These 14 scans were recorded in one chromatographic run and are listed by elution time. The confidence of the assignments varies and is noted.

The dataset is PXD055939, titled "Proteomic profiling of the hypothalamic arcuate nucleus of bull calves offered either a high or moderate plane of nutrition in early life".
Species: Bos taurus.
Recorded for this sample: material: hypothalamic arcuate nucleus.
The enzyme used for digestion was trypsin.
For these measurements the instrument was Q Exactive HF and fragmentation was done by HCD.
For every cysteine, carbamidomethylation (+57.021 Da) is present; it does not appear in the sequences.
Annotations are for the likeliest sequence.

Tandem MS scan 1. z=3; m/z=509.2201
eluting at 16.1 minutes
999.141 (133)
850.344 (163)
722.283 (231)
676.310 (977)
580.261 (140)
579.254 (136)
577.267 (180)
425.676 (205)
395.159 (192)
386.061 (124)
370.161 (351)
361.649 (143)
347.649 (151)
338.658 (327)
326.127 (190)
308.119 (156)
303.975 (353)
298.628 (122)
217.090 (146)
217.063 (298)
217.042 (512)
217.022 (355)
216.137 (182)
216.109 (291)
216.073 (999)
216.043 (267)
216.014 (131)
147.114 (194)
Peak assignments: 147.114 is y(1) +K, 579.254 is y(5), 676.310 is y(6) +P, 338.658 is y(6)^2+, 326.127 is b(3) +GMH, 722.283 is b(6) +VCH, 361.649 is b(6)^2+, 850.344 is b(7) +Q, 425.676 is b(7)^2+, 308.119 is b(3)-18
Call: GMHVCHQPGNTCK (fairly high, 90%)
Cleavages seen: 5 of 12; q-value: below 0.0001; Organism: Bos taurus

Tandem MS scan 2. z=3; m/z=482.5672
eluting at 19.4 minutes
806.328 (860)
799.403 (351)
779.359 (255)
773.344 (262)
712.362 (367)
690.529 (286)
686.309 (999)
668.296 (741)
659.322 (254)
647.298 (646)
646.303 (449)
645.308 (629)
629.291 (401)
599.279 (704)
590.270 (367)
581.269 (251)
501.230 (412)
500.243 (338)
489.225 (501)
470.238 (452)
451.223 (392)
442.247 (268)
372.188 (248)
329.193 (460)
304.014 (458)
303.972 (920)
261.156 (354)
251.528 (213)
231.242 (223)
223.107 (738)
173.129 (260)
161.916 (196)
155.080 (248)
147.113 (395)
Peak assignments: 147.113 is y(1) +K, 261.156 is y(2) +N, 647.298 is y(5) +EQE, 645.308 is y(11)^2+, 470.238 is b(4), 599.279 is b(5) +E, 686.309 is b(6) +S, 799.403 is b(7) +L, 372.188 is y(3)-18, 500.243 is y(4)-18, 501.230 is y(4)-17, 629.291 is y(5)-18, 581.269 is b(5)-18, 668.296 is b(6)-18
Call: RPSEESLEQENK (high, 99%)
Cleavages seen: 7 of 11; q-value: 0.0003; Organism: Bos taurus

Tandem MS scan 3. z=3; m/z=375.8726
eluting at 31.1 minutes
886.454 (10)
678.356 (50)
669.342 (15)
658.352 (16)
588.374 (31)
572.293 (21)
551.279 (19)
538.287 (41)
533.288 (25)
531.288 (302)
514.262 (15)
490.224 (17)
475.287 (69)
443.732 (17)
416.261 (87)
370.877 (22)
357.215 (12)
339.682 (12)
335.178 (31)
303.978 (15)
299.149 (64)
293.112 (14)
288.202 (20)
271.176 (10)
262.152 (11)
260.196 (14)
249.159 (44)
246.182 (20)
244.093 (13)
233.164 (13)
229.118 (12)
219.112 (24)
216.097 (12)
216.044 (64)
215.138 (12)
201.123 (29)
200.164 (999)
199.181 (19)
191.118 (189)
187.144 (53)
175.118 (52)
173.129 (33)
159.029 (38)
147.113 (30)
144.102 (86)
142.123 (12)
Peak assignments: 572.293 is y(4), 669.342 is y(5) +P, 335.178 is y(5)^2+, 199.181 is a(2)
Call: IIETPPHRY (fairly high, 90%)
Cleavages seen: 2 of 8; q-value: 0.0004; Organism: Bos taurus

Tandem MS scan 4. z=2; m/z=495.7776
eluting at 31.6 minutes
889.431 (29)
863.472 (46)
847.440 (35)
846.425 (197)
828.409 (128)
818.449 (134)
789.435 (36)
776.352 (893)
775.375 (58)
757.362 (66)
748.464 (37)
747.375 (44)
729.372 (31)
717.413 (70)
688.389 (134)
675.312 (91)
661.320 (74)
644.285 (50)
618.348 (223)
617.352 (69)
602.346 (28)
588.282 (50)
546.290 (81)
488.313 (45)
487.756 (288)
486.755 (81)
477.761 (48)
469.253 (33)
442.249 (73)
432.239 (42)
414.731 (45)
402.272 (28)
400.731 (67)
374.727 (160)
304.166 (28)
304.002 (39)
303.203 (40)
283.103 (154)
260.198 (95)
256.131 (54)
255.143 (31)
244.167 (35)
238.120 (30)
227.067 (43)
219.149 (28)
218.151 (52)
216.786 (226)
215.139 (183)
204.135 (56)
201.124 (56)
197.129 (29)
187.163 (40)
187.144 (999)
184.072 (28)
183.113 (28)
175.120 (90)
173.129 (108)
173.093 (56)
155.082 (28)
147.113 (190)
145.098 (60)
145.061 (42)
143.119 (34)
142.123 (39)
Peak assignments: 147.113 is y(1) +K, 204.135 is y(2) +G, 303.203 is y(3) +V, 402.272 is y(4) +V, 618.348 is y(6) +SE, 717.413 is y(7) +V, 173.093 is b(2) +AT, 400.731 is y(8)-18^2+, 155.082 is b(2)-18, 256.131 is b(3)-18, 145.098 is a(2)
Call: ATTVSEVVGK (high, 99%)
Cleavages seen: 7 of 9; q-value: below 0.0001; Organism: Bos taurus

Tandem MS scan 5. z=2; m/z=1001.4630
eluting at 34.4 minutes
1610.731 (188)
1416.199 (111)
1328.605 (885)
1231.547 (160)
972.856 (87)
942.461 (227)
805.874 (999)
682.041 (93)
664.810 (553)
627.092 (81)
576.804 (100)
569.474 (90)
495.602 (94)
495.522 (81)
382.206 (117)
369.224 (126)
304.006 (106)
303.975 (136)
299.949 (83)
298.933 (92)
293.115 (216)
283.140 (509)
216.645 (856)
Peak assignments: 369.224 is y(3) +PPR, 1231.547 is y(12), 1328.605 is y(13) +P, 664.810 is y(13)^2+, 1610.731 is y(16) +PGQ, 805.874 is y(16)^2+, 293.115 is b(2) +EY, 283.140 is internal PGQ, 382.206 is internal VPGQ
Call: EYVPGQPPSSQSSDSSPPR (fairly high, 90%)
Cleavages seen: 5 of 18; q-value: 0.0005; Organism: Bos taurus

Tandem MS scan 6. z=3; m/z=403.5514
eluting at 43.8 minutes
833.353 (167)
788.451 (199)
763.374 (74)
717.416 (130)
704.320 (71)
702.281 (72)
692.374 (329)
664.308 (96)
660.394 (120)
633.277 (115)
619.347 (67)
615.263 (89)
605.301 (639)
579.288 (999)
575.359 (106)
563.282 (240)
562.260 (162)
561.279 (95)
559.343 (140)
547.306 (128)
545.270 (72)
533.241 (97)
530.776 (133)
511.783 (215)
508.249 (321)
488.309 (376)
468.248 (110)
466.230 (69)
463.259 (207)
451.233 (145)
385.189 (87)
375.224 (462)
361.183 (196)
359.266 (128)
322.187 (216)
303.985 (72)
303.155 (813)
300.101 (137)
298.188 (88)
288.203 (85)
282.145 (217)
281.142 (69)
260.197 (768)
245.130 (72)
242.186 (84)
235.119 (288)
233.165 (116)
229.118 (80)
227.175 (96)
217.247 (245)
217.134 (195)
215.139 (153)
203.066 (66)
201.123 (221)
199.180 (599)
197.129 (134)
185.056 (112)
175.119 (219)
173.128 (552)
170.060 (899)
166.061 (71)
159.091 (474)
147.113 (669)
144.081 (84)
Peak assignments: 147.113 is y(1) +K, 260.197 is y(2) +I, 359.266 is y(3) +V, 488.309 is y(4) +E, 559.343 is y(5) +A, 660.394 is y(6) +T, 717.416 is y(7) +G, 788.451 is y(8) +A, 463.259 is y(9)^2+ +H, 511.783 is y(10)^2+ +P, 242.186 is y(2)-18, 322.187 is y(6)-17^2+, 466.230 is b(9)-18^2+, 159.091 is imm(W)
Call: WPHAGTAEVIK (high, 99%)
Cleavages seen: 10 of 10; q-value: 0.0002

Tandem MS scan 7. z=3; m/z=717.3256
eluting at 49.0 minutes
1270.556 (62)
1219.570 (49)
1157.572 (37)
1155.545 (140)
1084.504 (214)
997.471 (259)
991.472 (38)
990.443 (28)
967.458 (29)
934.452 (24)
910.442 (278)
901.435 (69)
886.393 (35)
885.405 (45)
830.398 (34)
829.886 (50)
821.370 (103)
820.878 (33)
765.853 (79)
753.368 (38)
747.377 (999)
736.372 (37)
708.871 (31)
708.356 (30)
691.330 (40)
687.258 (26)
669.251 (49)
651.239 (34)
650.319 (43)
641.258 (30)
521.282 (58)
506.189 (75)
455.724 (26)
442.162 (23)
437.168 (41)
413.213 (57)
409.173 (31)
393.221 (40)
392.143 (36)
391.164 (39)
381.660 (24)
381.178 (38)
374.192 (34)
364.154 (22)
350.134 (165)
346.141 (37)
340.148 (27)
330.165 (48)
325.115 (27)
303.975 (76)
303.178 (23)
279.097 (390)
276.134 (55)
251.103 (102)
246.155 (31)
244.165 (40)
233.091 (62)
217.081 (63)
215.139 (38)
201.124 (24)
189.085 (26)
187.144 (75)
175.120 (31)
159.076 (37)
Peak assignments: 413.213 is y(3) +HEK, 736.372 is y(6) +HSV, 765.853 is y(13)^2+, 829.886 is y(14)^2+ +Q, 217.081 is b(2) +TD, 364.154 is b(3) +F, 820.878 is y(14)-18^2+, 821.370 is y(14)-17^2+, 885.405 is y(15)-17^2+, 346.141 is b(3)-18, 189.085 is a(2)
Call: TDFQQGCAETLYHSVHEK (fairly high, 90%)
Cleavages seen: 6 of 17; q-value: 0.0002; Organism: Bos taurus
Probable co-eluting peptide: YDASSYPEQFAR, charge 2, m/z 717.32; its peaks: 175.120 is y(1), 246.155 is y(2), 279.097 is b(2), 350.134 is b(3), 393.221 is y(3), 437.168 is b(4), 521.282 is y(4), 687.258 is b(6), 747.377 is y(6), 910.442 is y(7), 997.471 is y(8), 1084.504 is y(9), 1155.545 is y(10)

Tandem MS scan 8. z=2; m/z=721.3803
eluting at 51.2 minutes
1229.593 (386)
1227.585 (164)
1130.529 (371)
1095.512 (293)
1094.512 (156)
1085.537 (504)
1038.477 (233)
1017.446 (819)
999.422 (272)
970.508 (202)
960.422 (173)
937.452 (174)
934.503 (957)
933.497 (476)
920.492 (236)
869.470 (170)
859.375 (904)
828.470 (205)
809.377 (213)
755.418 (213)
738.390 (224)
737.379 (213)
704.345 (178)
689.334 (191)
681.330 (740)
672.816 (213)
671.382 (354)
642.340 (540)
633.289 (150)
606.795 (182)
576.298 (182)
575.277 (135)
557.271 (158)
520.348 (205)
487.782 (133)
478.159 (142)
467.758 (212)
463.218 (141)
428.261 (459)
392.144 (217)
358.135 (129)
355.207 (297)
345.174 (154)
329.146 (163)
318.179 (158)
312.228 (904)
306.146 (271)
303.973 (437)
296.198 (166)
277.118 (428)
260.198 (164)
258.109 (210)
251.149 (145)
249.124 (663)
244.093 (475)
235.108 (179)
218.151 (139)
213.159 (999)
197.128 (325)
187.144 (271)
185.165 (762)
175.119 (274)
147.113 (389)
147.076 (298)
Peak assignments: 147.113 is y(1) +K, 318.179 is y(4) +GGG, 859.375 is y(9), 960.422 is y(10) +T, 1017.446 is y(11) +G, 1130.529 is y(12) +L, 1229.593 is y(13) +V, 213.159 is b(2) +VI, 312.228 is b(3) +V, 999.422 is y(11)-18, 606.795 is y(13)-17^2+, 185.165 is a(2)
Call: VIVLGTPAEEDGGGK (high, 99%)
Cleavages seen: 7 of 14; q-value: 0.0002; Organism: Bos taurus

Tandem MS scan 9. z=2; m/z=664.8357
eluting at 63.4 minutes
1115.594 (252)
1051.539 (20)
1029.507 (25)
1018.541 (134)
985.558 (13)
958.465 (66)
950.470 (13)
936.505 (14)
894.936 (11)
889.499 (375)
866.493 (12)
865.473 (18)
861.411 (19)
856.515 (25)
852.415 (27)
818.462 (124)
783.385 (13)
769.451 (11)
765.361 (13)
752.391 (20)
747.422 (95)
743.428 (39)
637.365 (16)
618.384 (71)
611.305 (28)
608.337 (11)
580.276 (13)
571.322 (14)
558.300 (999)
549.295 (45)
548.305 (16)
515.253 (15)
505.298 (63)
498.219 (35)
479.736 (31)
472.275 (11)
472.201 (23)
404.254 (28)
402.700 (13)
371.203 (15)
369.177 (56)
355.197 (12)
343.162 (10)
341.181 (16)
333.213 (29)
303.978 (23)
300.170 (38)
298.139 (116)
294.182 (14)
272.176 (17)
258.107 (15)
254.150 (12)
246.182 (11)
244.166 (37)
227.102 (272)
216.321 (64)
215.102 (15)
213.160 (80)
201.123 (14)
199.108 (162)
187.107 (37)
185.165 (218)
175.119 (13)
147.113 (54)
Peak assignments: 147.113 is y(1) +K, 402.700 is y(8)^2+, 861.411 is y(9) +G, 958.465 is y(10) +P, 479.736 is y(10)^2+, 1029.507 is y(11) +A, 515.253 is y(11)^2+, 300.170 is b(2) +LW, 371.203 is b(3) +A, 950.470 is b(10), 272.176 is a(2)
Call: LWAPGPAAADMTK (fairly high, 90%)
Cleavages seen: 6 of 12; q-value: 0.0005; Organism: Bos taurus
Probable co-eluting peptide: LVPEAAEITASVK, charge 2, m/z 664.38; its peaks: 213.160 is b(2), 246.182 is y(2), 333.213 is y(3), 505.298 is y(5), 618.384 is y(6), 747.422 is y(7), 818.462 is y(8), 889.499 is y(9), 1018.541 is y(10), 1115.594 is y(11)

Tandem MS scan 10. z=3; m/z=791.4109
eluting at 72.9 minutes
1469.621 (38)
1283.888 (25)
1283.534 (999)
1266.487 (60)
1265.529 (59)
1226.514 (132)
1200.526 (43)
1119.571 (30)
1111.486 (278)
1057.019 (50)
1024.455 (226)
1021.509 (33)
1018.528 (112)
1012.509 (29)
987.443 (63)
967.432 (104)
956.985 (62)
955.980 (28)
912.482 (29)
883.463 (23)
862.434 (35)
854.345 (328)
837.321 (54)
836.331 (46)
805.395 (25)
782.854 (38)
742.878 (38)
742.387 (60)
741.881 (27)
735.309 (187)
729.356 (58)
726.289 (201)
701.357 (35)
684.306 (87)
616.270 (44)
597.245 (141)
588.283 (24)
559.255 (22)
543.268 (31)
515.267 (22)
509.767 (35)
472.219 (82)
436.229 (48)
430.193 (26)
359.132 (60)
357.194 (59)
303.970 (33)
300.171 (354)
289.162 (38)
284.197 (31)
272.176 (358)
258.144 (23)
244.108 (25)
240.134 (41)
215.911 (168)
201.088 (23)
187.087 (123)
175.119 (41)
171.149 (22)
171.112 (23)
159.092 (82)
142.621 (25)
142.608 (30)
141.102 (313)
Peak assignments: 1018.528 is y(9), 509.767 is y(9)^2+, 1119.571 is y(10) +T, 883.463 is b(7), 1012.509 is b(8) +E, 258.144 is y(2)-18
Call: EEINRIQEQLTPSQMVSLEK (low, 60%)

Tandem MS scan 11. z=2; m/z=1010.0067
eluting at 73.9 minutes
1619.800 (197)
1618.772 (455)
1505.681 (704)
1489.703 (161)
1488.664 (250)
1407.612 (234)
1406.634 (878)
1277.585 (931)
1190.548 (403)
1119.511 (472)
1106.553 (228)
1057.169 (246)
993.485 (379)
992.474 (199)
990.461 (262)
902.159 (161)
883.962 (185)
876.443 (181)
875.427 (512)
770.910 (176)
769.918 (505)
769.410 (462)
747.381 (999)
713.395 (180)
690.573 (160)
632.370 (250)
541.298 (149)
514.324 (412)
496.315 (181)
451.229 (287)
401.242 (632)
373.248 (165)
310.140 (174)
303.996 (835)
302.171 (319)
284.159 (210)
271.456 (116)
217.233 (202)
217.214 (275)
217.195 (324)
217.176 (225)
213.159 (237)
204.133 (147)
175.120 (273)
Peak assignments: 175.120 is y(1) +R, 451.229 is y(3) +FE, 747.381 is y(6) +PQA, 875.427 is y(7) +Q, 990.461 is y(8) +D, 1119.511 is y(9) +E, 1190.548 is y(10) +A, 1277.585 is y(11) +S, 1406.634 is y(12) +E, 1505.681 is y(13) +V, 1618.772 is y(14) +I, 302.171 is b(3) +TSL, 401.242 is b(4) +V, 514.324 is b(5) +I, 1488.664 is y(13)-17, 284.159 is b(3)-18, 496.315 is b(5)-18, 373.248 is a(4), 213.159 is internal LV
Call: TSLVIVESAEDQPQAFER (high, 99%)
Cleavages seen: 12 of 17; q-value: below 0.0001; Organism: Bos taurus

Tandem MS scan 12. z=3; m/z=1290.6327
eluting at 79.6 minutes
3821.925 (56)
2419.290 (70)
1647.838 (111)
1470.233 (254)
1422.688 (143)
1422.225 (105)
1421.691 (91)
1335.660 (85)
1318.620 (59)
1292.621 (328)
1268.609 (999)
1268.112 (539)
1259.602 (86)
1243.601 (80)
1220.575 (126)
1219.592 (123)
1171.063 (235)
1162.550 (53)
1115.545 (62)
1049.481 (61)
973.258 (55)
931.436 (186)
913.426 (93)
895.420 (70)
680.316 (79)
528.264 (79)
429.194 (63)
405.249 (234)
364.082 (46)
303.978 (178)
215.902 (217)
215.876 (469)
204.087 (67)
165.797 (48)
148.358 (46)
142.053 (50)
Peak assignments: 680.316 is y(6), 1292.621 is y(12), 1421.691 is y(13) +E, 1171.063 is y(22)^2+, 1219.592 is y(23)^2+ +P, 1268.112 is y(24)^2+ +P, 1470.233 is y(28)^2+, 429.194 is b(4), 528.264 is b(5) +V, 931.436 is b(9), 1335.660 is b(13), 1162.550 is y(22)-17^2+, 1259.602 is y(24)-17^2+, 913.426 is b(9)-18, 405.249 is internal PPPL, 1268.609 is y(24)^2+ isotope, 1422.688 is y(13) isotope
Call: ALDEVTSSQPPPLPPPPPAAQETQEPSLSLDSEETSK (fairly high, 90%)
Cleavages seen: 9 of 36; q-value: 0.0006; Organism: Bos taurus

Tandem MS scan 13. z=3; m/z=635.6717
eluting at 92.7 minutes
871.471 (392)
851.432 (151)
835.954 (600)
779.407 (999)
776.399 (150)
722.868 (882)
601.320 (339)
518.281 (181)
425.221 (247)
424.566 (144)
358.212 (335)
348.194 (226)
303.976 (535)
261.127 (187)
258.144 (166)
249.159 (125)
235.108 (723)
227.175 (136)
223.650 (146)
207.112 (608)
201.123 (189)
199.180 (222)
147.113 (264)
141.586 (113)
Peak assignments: 147.113 is y(1) +K, 518.281 is y(4) +LEE, 601.320 is y(10)^2+, 722.868 is y(13)^2+ +GAD, 779.407 is y(14)^2+ +I, 835.954 is y(15)^2+ +I, 871.471 is y(16)^2+ +A, 235.108 is b(2) +YA, 348.194 is b(3) +I, 258.144 is y(2)-18, 207.112 is a(2), 199.180 is internal II-28, 227.175 is internal II
Call: YAIIGADLRDIADLEEK (fairly high, 90%)
Cleavages seen: 7 of 16; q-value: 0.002; Organism: Bos taurus

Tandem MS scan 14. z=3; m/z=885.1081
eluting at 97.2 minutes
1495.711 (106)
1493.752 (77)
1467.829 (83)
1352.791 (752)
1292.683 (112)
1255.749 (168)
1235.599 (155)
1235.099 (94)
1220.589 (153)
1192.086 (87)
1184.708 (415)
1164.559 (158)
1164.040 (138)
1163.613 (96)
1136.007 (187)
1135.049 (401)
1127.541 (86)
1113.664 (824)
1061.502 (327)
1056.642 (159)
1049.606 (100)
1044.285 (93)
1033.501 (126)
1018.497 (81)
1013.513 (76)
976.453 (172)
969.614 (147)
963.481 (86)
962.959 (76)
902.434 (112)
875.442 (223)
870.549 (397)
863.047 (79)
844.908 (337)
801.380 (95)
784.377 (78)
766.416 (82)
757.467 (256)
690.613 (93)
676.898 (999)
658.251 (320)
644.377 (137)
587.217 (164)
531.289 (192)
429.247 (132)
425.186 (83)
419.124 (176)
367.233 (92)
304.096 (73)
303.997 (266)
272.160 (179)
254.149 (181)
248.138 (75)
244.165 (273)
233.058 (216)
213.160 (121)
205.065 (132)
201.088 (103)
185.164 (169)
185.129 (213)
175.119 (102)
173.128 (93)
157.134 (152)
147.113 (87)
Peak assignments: 147.113 is y(1) +K, 244.165 is y(2) +P, 1495.711 is y(13), 976.453 is y(18)^2+, 1061.502 is y(20)^2+ +GL, 1135.049 is y(21)^2+ +F, 1235.099 is y(23)^2+ +SL, 185.129 is b(2) +LA, 272.160 is b(3) +S, 254.149 is b(3)-18, 367.233 is b(4)-18, 157.134 is a(2), 1235.599 is y(23)^2+ isotope
Call: LASLFGLDQAAAGHGNEFFQYTAPK (fairly high, 90%)
Cleavages seen: 8 of 24; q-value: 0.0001; Organism: Bos taurus